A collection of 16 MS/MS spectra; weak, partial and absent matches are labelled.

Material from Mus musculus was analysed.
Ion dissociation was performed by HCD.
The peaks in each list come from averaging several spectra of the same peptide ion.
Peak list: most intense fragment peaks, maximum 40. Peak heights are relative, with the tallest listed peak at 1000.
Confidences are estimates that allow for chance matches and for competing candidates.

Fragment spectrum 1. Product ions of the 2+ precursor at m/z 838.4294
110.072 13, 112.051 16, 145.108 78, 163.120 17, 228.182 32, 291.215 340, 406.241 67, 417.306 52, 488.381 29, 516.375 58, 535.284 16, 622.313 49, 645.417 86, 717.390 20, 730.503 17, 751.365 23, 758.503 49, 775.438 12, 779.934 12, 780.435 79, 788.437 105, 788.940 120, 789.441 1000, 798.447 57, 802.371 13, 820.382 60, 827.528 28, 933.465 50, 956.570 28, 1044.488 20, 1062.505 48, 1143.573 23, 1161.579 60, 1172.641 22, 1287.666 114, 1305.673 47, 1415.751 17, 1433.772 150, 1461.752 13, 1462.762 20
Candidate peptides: {"[iTRAQ4plex]-K[iTRAQ4plex]VEDT[Phospho]ISEDK[iTRAQ4plex]": "probable", "[iTRAQ4plex]-K[iTRAQ4plex]VEDTIS[Phospho]EDK[iTRAQ4plex]": "outside chance"}
Intensity explained: 69%
Fragment ions under the best match: precursor-H3PO4++ (789.441), y1+ (291.215), b9-H3PO4+ (1287.666), b3+ (645.417), whole tag (145.108), y2+ (406.241), y9-H3PO4+ (1161.579), b2+ (516.375), b1+ (417.306), y7-H3PO4+ (933.465), y4+ (622.313), y8-H3PO4+ (1062.505), a2+ (488.381), b6-H3PO4+ (956.570), b8-H3PO4+ (1172.641), y5-H2O+ (717.390), y3+ (535.284)

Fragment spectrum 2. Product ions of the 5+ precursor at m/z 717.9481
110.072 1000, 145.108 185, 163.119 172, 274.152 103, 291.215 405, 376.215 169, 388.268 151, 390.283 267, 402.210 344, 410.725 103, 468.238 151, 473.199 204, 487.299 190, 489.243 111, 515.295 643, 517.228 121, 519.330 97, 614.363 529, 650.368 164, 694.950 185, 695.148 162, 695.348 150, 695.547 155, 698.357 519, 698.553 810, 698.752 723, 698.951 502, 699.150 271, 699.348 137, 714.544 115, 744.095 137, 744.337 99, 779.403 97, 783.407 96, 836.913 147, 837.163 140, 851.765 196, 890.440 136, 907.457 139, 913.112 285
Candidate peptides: {"[iTRAQ4plex]-EAGIVHS[Phospho]DAEK[iTRAQ4plex]EQEEEEQK[iTRAQ4plex]QEMEVK[iTRAQ4plex]": "secure"}
Intensity explained: 74%
Fragment ions: imm(H) (110.072), precursor-H3PO4^5 isotope (698.553), precursor-H3PO4^5 2nd isotope (698.752), b4+ (515.295), b5+ (614.363), precursor-H3PO4^5 (698.357), precursor-H3PO4^5 3rd isotope (698.951), y1+ (291.215), b3+ (402.210), y2+ (390.283), y17+++ (851.765), a4+ (487.299), whole tag (145.108), b6++ (376.215), y4+ (650.368), b8-H3PO4++ (468.238), y6-NH3+ (890.440), b8++ (517.228), precursor-NH3^5 (714.544), b7-H3PO4++ (410.725), b1+ (274.152), y3+ (519.330), y5+ (779.403), y10++ (783.407)

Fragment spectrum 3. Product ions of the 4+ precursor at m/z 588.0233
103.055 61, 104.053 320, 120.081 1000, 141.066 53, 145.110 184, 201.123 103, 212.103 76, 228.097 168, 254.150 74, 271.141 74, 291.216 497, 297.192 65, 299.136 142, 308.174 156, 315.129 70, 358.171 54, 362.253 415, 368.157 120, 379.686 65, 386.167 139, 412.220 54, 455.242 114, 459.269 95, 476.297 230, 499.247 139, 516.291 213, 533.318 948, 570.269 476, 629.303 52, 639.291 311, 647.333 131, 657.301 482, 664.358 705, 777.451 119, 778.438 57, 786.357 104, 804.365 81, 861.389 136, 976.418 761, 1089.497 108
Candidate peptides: {"[iTRAQ4plex]-YFDSFGDLSS[Phospho]ASAIMGNAK[iTRAQ4plex]": "uncertain", "[iTRAQ4plex]-YFDSFGDLS[Phospho]SASAIMGNAK[iTRAQ4plex]": "uncertain", "[iTRAQ4plex]-YFDSFGDLSSAS[Phospho]AIMGNAK[iTRAQ4plex]": "outside chance"}
Fragment ions under the best match: imm(F) (120.081), y4+ (533.318), b7+ (976.418), y5+ (664.358), y1+ (291.216), b4+ (657.301), b3+ (570.269), y2+ (362.253), imm(M) (104.053), b4-H2O+ (639.291), y3+ (476.297), y4-NH3+ (516.291), whole tag (145.110), b1+ (308.174), b6+ (861.389), y5-NH3+ (647.333), b2+ (455.242), b8+ (1089.497), b5-H2O+ (786.357), LS internal (201.123), y3-NH3+ (459.269), b5+ (804.365), a4+ (629.303)

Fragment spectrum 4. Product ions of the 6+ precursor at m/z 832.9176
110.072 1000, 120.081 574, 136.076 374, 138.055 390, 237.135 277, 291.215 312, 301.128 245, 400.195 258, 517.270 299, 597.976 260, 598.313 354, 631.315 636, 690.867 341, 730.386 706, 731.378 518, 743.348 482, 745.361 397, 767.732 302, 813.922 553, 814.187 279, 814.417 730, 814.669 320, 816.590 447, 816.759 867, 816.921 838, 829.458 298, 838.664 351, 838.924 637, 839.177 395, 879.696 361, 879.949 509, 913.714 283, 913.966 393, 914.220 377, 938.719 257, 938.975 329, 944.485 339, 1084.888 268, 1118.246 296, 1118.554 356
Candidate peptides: {"[iTRAQ4plex]-GVTDNVVDTVVHY[Phospho]VPLPRLSLMEPESEFRDIDNPSAEAERK[iTRAQ4plex]": "uncertain", "[iTRAQ4plex]-GVTDNVVDTVVHYVPLPRLSLMEPESEFRDIDNPS[Phospho]AEAERK[iTRAQ4plex]": "outside chance", "[iTRAQ4plex]-GVTDNVVDTVVHYVPLPRLS[Phospho]LMEPESEFRDIDNPSAEAERK[iTRAQ4plex]": "outside chance"}
Fragment ions under the best match: imm(H) (110.072), precursor-H3PO4^6 isotope (816.759), precursor-H3PO4^6 2nd isotope (816.921), y13-NH3++ (814.417), b6+ (730.386), b5+ (631.315), imm(F) (120.081), y13-H2O++ (813.922), b6+ isotope (731.378), precursor-H3PO4^6 (816.590), y18+++ (745.361), imm(Y) (136.076), y14+++ isotope (598.313), b12++ (690.867), b8+ (944.485), y1+ (291.215), b4+ (517.270), b7+ (829.458), VH internal (237.135), y14+++ (597.976)

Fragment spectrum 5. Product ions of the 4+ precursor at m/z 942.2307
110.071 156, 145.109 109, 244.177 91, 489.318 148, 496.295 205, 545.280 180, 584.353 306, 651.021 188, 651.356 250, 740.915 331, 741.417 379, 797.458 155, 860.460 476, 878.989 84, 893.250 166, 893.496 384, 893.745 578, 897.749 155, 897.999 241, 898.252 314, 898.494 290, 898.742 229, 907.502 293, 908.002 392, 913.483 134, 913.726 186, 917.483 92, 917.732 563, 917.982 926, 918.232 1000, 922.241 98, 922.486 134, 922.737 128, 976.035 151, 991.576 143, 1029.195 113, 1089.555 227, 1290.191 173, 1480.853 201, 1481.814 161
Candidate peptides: {"[iTRAQ4plex]-VASLS[Phospho]PART[Phospho]PPASLYHGYLPENGVLRPEPTK[iTRAQ4plex]": "favoured", "[iTRAQ4plex]-VAS[Phospho]LSPART[Phospho]PPASLYHGYLPENGVLRPEPTK[iTRAQ4plex]": "outside chance"}
Fragment ions under the best match: precursor-H3PO4++++ 2nd isotope (918.232), precursor-H3PO4++++ isotope (917.982), precursor-H3PO4++++ (917.732), y22+++ (860.460), y15++ isotope (908.002), y12++ isotope (741.417), y12++ (740.915), b5-H3PO4+ (584.353), y15++ (907.502), y15-H2O++ (898.494), y16+++ isotope (651.356), b9-H3PO4+ (1089.555), LRPE internal (496.295), y16+++ (651.021), b9-H3PO4++ (545.280), y22++ (1290.191), imm(H) (110.071), y13++ (797.458), y16++ (976.035), y3+ (489.318), whole tag (145.109), b1+ (244.177), y14++ (878.989)

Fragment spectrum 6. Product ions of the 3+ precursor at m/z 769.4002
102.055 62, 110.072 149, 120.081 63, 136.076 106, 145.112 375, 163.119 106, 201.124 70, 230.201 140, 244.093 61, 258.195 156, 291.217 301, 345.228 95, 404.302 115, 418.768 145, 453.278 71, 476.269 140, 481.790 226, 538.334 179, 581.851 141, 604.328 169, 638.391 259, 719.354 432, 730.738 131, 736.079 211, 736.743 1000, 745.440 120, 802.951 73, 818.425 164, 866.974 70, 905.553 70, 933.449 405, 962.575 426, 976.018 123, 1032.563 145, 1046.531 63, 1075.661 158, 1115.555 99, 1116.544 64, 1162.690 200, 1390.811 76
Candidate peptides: {"[iTRAQ4plex]-ISMQDVDLSLGS[Phospho]C[Carbamidomethyl]K[iTRAQ4plex]LK[iTRAQ4plex]": "secure"}
Intensity explained: 85%
Fragment ions: precursor-H3PO4+++ (736.743), b5+ (719.354), y6-H3PO4+ (962.575), b7+ (933.449), whole tag (145.112), y1+ (291.217), y9-H3PO4++ (638.391), y6-H3PO4++ (481.790), y8-H3PO4+ (1162.690), y7-H3PO4++ (538.334), b4+ (604.328), b6+ (818.425), y7-H3PO4+ (1075.661), b1+ (258.195), y4++ (418.768), y8-H3PO4++ (581.851), a1+ (230.201), b3+ (476.269), y15-H3PO4++ (976.018), y11-H3PO4++ (745.440), y2+ (404.302), b9-H2O+ (1115.555), b2+ (345.228), y10-H3PO4+ (1390.811), y12-H3PO4++ (802.951), y5-H3PO4++ (453.278), LS internal (201.124), y5-H3PO4+ (905.553), b9-NH3+ (1116.544), b8+ (1046.531), QD internal (244.093)

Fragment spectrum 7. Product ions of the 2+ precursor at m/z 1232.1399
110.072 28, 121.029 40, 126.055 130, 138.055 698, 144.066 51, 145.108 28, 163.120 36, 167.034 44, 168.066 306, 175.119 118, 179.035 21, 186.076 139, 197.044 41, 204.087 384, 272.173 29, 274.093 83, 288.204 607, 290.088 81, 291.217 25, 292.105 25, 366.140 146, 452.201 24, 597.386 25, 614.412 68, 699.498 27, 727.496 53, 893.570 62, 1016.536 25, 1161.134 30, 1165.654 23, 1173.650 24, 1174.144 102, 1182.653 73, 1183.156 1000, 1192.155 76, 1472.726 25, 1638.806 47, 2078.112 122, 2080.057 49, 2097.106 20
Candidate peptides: {"[iTRAQ4plex]-TVIRLPS[Phospho]GSGPASPTTGSAVDIR": "favoured", "[iTRAQ4plex]-TVIRLPSGSGPAS[Phospho]PTTGSAVDIR": "outside chance"}
Fragment ions under the best match: precursor-H3PO4++ (1183.156), y2+ (288.204), b21-H3PO4+ (2078.112), y1+ (175.119), b4+ (614.412), b7-H3PO4+ (893.570), b5+ (727.496), y18-H3PO4+ (1638.806), whole tag (145.108), a5+ (699.498), b4-NH3+ (597.386), y10+ (1016.536), y16+ (1472.726)

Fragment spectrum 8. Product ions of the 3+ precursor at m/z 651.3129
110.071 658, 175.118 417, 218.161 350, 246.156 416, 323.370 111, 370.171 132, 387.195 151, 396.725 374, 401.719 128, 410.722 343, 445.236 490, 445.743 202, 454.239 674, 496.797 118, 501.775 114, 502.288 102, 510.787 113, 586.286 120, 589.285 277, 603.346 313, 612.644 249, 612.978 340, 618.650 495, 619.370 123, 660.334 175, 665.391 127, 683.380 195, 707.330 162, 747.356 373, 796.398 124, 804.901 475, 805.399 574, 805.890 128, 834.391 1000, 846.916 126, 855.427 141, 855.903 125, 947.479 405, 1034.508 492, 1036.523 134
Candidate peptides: {"[iTRAQ4plex]-TPVAS[Phospho]THSISSATTPDR": "favoured", "[iTRAQ4plex]-TPVAST[Phospho]HSISSATTPDR": "outside chance"}
Fragment ions under the best match: y8+ (834.391), b8-H3PO4++ (454.239), imm(H) (110.071), y16-H3PO4++ isotope (805.399), precursor-H3PO4+++ (618.650), y10+ (1034.508), y16-H3PO4++ (804.901), y1+ (175.118), b1+ (246.156), y9+ (947.479), y7+ (747.356), a1+ (218.161), b7-H3PO4++ (410.722), y5+ (589.285), b6-H3PO4+ (683.380), y6+ (660.334), y3+ (387.195), y3-NH3+ (370.171), y16-H3PO4++ 2nd isotope (805.890), y11++ (586.286), b9-H3PO4++ (510.787)

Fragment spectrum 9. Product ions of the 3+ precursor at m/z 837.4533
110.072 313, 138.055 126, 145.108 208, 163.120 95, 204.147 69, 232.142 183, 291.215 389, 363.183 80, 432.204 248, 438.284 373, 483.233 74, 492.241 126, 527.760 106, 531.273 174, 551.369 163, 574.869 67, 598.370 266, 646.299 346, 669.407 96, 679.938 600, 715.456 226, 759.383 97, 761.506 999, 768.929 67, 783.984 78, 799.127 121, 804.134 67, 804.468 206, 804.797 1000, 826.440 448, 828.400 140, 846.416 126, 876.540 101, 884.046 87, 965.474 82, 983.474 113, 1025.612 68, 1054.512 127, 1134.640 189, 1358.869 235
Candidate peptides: {"[iTRAQ4plex]-SMS[Phospho]VDLSHAPLK[iTRAQ4plex]DPLLFK[iTRAQ4plex]": "secure"}
Intensity explained: 86%
Fragment ions: precursor-H3PO4+++ (804.797), y5+ (761.506), y9++ (679.938), b13-H3PO4++ (826.440), y1+ (291.215), y2+ (438.284), b5-H3PO4+ (646.299), imm(H) (110.072), PLK[iTRAQ4plex]D internal (598.370), b3-H3PO4+ (432.204), y9+ (1358.869), y10++ (715.456), whole tag (145.108), b1+ (232.142), b4-H3PO4+ (531.273), y3+ (551.369), b9-H3PO4+ (1054.512), b7-H3PO4+ (846.416), b8-H3PO4++ (492.241), b8-H3PO4+ (983.474), b9-H3PO4++ (527.760), y6+ (876.540), b6-H3PO4+ (759.383), y13++ (884.046), b2+ (363.183), y11++ (783.984), a1+ (204.147), y16-H3PO4++ (1025.612), b12-H3PO4++ (768.929), y7++ (574.869)

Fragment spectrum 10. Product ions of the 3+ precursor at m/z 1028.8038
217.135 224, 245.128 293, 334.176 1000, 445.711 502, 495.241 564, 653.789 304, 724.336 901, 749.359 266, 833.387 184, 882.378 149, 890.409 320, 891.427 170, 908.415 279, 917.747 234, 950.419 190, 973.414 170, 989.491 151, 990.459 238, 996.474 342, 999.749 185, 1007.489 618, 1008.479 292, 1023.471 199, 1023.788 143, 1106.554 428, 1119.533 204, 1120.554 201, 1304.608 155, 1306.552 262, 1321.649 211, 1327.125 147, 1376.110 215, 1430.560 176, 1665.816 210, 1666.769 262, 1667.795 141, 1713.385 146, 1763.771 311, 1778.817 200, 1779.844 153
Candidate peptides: {"[iTRAQ4plex]-GFSSSNPSVVSQPASSDPHRS[Phospho]PFGNPFA": "probable"}
Intensity explained: 68%
Fragment ions: y3+ (334.176), b6+ (724.336), b9+ (1007.489), b10+ (1106.554), b8-H2O+ (890.409), y16+ (1763.771), y11++ (653.789), PF internal (245.128), b9+ isotope (1008.479), b8+ (908.415), y7+ (749.359), y11+ (1306.552), b9-NH3+ (990.459), PF-CO internal (217.135), b25++ (1376.110), b12+ (1321.649), b21-H3PO4++ (1119.533), b17+ (1778.817), y16-H3PO4++ (833.387), b8-H2O+ isotope (891.427), b12-NH3+ (1304.608), b17+ isotope (1779.844), b9-H2O+ (989.491), y16++ (882.378), b25-H3PO4++ (1327.125)

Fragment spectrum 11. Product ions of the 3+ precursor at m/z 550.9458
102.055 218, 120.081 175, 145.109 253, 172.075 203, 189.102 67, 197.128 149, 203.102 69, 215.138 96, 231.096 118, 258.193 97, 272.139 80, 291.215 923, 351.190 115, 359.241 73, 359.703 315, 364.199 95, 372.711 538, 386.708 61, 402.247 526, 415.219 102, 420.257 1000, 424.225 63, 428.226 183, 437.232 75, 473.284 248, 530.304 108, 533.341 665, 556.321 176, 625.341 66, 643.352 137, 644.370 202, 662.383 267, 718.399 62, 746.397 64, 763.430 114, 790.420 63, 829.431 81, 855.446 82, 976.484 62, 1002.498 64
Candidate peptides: {"[iTRAQ4plex]-LTNT[Phospho]SFTEIEK[iTRAQ4plex]": "uncertain", "[iTRAQ4plex]-LTNTS[Phospho]FTEIEK[iTRAQ4plex]": "uncertain"}
Fragment ions under the best match: y2+ (420.257), y1+ (291.215), y3+ (533.341), y2-H2O+ (402.247), y4+ (662.383), whole tag (145.109), b3+ (473.284), imm(E) (102.055), y4-H2O+ (644.370), b4-H3PO4+ (556.321), imm(F) (120.081), b5-H3PO4+ (643.352), TE internal (231.096), y5+ (763.430), b1+ (258.193), b2+ (359.241), TE-CO internal (203.102), b6-H3PO4+ (790.420)

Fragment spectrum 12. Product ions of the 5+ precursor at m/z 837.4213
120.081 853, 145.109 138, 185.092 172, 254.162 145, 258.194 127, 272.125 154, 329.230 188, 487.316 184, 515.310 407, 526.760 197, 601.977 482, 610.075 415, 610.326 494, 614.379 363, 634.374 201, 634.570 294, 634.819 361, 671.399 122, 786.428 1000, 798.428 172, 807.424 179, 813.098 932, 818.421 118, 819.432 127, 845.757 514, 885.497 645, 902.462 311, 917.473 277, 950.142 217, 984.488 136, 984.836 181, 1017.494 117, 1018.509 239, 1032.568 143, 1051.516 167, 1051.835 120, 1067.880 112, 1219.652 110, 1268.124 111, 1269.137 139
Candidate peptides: {"[iTRAQ4plex]-LAWVGDVFTTTPTDPRPLTS[Phospho]PLRQAADEEEK[iTRAQ4plex]SMR": "favoured", "[iTRAQ4plex]-LAWVGDVFTTT[Phospho]PTDPRPLTSPLRQAADEEEK[iTRAQ4plex]SMR": "outside chance"}
Fragment ions under the best match: b6+ (786.428), imm(F) (120.081), b7+ (885.497), y20+++ (845.757), y14+++ (601.977), b3+ (515.310), b4+ (614.379), y14++ (902.462), y7++ (526.760), b2+ (329.230), a3+ (487.316), VGD internal (272.125), PR internal (254.162), b8+ (1032.568), whole tag (145.109), b1+ (258.194), b5+ (671.399), y25+++ (1017.494), y20++ (1268.124)

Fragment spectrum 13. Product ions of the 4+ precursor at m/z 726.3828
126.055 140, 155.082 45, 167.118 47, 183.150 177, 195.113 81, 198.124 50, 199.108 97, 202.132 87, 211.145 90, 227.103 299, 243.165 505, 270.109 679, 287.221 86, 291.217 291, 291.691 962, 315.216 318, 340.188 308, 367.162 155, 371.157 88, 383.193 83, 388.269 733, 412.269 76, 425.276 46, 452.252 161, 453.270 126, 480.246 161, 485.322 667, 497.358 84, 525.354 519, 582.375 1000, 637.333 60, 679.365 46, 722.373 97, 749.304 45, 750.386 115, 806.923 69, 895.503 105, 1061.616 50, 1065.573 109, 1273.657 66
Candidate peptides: {"[iTRAQ4plex]-GIPLPTGDTS[Phospho]PEPELLPGDPLPPPK[iTRAQ4plex]": "favoured", "[iTRAQ4plex]-GIPLPTGDT[Phospho]SPEPELLPGDPLPPPK[iTRAQ4plex]": "outside chance"}
Fragment ions under the best match: y4+ (582.375), y4++ (291.691), y2+ (388.269), PGD internal (270.109), y3+ (485.322), b4+ (525.354), y3++ (243.165), b2+ (315.216), PEL internal (340.188), PE internal (227.103), y1+ (291.217), IP-CO internal (183.150), PGDPL internal (480.246), PGDP internal (367.162), PELL internal (453.270), b10-H3PO4+ (1065.573), b8+ (895.503), PT internal (199.108), IP internal (211.145), PTGD internal (371.157), b1+ (202.132), a2+ (287.221), a4+ (497.358), LPGD internal (383.193), PP internal (195.113), b3+ (412.269), y9+ (1061.616), PP-CO internal (167.118), PEPELL internal (679.365), PG internal (155.082)

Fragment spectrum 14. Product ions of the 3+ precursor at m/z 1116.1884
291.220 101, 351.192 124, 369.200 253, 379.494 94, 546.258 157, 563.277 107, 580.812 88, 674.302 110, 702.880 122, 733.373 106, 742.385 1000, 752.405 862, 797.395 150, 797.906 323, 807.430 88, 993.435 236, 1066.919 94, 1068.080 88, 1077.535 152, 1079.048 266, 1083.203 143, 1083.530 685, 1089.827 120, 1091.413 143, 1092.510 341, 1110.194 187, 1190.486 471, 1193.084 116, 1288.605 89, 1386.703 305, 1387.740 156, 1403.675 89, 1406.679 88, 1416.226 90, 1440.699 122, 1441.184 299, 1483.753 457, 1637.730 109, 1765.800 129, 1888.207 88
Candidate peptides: {"[iTRAQ4plex]-SHPS[Phospho]EAEEVPVSFDQPPEGTHLPSYNK[iTRAQ4plex]": "probable"}
Intensity explained: 81%
Fragment ions: y12++ (742.385), y5+ (752.405), precursor-H3PO4+++ (1083.530), b9+ (1190.486), y12+ (1483.753), b9-H3PO4+ (1092.510), y13-NH3++ (797.906), y11+ (1386.703), y24++ (1441.184), y18++ (1079.048), b2+ (369.200), b8-H3PO4+ (993.435), precursor-H2O+++ (1110.194), PVSFD internal (546.258), y13-H2O++ (797.395), b8+ (1091.413), b15-H3PO4+ (1765.800), b2-H2O+ (351.192), y25-H3PO4++ (1440.699), y20++ (1193.084), b14-H3PO4+ (1637.730), y12-H2O++ (733.373), y1+ (291.220), b11-H3PO4+ (1288.605), y9++ (580.812)

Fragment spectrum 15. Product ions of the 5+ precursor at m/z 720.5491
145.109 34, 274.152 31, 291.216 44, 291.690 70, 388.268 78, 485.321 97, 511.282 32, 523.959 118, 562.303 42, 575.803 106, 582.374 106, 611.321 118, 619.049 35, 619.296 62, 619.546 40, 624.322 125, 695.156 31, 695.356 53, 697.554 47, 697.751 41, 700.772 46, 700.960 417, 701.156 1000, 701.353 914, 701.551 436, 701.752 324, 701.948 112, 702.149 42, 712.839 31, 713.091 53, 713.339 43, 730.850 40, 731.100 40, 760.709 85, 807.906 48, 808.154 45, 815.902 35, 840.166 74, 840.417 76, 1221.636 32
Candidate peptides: {"[iTRAQ4plex]-ESPRPPAAAEAPAGS[Phospho]DGEDGGRRDFVEAPPPK[iTRAQ4plex]": "probable"}
Intensity explained: 74%
Fragment ions: precursor-H3PO4^5 isotope (701.156), precursor-H3PO4^5 2nd isotope (701.353), precursor-H3PO4^5 3rd isotope (701.551), precursor-H3PO4^5 (700.960), y16+++ (624.322), b11++ (611.321), y13+++ (523.959), y4+ (582.374), b10++ (575.803), y3+ (485.321), y2+ (388.268), y4++ (291.690), y1+ (291.216), y14+++ (562.303), b16-H3PO4++ (815.902), whole tag (145.109), b11+ (1221.636), b9++ (511.282), b1+ (274.152)

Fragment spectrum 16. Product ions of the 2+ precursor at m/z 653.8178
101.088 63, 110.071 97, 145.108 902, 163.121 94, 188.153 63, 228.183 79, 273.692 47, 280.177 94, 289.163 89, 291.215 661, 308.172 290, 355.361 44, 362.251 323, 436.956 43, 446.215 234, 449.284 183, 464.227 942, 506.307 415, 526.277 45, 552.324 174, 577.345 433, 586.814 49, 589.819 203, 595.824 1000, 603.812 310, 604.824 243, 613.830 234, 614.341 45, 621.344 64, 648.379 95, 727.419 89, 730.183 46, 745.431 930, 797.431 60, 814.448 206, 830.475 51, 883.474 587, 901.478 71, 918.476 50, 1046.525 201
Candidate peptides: {"[iTRAQ4plex]-YSS[Phospho]PAAGSAK[iTRAQ4plex]": "probable"}
Intensity explained: 60%
Fragment ions: b3-H3PO4+ (464.227), y7+ (745.431), whole tag (145.108), y1+ (291.215), y5+ (577.345), y4+ (506.307), y2+ (362.251), b1+ (308.172), precursor-H3PO4++ (604.824), y8-H3PO4+ (814.448), y3+ (449.284), y6+ (648.379), a1+ (280.177), y7-H2O+ (727.419), y9-H3PO4+ (901.478)